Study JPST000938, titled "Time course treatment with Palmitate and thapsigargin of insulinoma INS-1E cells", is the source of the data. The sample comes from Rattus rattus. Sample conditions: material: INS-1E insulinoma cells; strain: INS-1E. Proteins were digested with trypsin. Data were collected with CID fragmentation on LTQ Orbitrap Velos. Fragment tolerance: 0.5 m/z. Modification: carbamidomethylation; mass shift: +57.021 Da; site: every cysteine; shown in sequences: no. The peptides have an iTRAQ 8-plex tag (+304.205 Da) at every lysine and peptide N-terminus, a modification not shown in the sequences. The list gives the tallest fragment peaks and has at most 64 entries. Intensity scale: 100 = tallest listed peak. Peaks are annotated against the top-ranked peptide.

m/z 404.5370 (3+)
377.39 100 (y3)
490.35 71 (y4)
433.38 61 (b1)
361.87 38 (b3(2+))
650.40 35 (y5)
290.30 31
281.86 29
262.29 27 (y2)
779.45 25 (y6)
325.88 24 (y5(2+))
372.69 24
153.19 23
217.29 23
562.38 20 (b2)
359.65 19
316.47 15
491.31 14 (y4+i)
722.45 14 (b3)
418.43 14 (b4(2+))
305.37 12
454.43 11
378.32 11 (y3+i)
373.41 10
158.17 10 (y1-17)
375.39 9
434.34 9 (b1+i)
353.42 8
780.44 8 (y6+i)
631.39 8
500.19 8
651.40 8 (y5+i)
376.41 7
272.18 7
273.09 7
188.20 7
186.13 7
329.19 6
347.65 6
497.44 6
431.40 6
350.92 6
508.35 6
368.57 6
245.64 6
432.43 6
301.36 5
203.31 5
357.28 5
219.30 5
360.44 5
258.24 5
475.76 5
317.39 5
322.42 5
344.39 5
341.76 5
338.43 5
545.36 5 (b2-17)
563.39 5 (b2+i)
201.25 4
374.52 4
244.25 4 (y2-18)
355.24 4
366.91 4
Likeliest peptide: QECLDSR, confident, 98%
Modifications: only the fixed ones; Mass error: -2.2 ppm; Cleavages seen: 5 of 6; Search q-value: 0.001; Order taken from the database: S6-R7